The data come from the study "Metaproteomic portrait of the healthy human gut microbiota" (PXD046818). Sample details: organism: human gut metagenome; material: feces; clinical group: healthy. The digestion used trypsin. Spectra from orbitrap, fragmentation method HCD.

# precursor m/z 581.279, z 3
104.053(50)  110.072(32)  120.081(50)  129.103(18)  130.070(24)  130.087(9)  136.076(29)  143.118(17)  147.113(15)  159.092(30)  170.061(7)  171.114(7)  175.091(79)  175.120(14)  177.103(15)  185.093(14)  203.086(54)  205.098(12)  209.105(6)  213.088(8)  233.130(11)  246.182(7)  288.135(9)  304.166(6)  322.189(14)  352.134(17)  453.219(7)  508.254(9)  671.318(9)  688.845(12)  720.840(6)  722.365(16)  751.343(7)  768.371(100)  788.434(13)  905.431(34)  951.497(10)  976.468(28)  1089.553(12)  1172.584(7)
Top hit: MAVGFM[Oxidation]LAHPYGFT[Formyl]R (fairly confident, 90%)
Formula: C80H116N20O20S2
Explained intensity: 77%
Bond coverage: 10 of 14
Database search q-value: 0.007
Residues the ladder does not order: M1-A2, G4-M6, G12-F13
What each peak is:
175.120 → y1
304.166 → y2
508.254 → y4
671.318 → y5
768.371 → y6
905.431 → y7
453.219 → y7++
976.468 → y8
1089.553 → y9
720.840 → y12++
203.086 → b2
751.343 → y6-NH3
1172.584 → y10-CH4SO
688.845 → y12-CH4SO++
175.091 → a2
143.118 → internal-AV-CO
171.114 → internal-AV
177.103 → internal-GF-CO
205.098 → internal-GF
209.105 → internal-AH
322.189 → internal-LAH
352.134 → internal-GFM[Oxidation]
104.053 → imm. M
110.072 → imm. H
120.081 → imm. F
136.076 → imm. Y